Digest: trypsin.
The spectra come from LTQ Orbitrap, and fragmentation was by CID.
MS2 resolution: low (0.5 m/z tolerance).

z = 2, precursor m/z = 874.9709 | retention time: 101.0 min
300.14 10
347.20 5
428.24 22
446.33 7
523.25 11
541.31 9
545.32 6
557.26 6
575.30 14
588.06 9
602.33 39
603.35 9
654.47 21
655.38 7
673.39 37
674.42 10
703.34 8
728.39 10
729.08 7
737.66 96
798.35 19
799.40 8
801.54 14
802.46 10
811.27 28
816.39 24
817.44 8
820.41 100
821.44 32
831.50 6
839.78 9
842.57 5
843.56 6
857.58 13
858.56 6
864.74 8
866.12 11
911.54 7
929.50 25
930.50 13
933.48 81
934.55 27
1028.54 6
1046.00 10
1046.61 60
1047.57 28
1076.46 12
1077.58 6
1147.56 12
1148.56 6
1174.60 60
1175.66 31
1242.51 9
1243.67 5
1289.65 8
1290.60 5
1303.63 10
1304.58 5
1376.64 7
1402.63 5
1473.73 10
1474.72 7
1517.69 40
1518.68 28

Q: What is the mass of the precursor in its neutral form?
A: Computed: 1747.927 Da. Method: (m/z − 1.00728) × 2.

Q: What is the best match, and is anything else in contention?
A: AGFPSDKLIFAGVVDGR
Est. probability: 0.99
Competing matches: none

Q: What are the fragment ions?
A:
820.41  y8
737.66  y14²⁺
933.48  y9
1046.61  y10
1174.60  y11
1517.69  b15
602.33  y6
673.39  y7
821.44  y8 isotope
1175.66  y11 isotope
1047.57  y10 isotope
1518.68  b15 isotope
934.55  y9 isotope
929.50  b9
816.39  b8
428.24  y4-H2O
798.35  b8-H2O
575.30  b6
930.50  b9 isotope
1147.56  b11
1076.46  b10
866.12  p-H2O²⁺
728.39  y14-H2O²⁺
1473.73  y14
1303.63  b13
674.42  y7 isotope
603.35  y6 isotope
588.06  y11²⁺
817.44  b8 isotope
703.34  b7
1289.65  y12
446.33  y4
1376.64  y13
911.54  b9-H2O
1474.72  y14 isotope
545.32  y5
1148.56  b11 isotope
557.26  b6-H2O
1077.58  b10 isotope
1028.54  y10-H2O
347.20  y3
1290.60  y12 isotope
1304.58  b13 isotope
1402.63  b14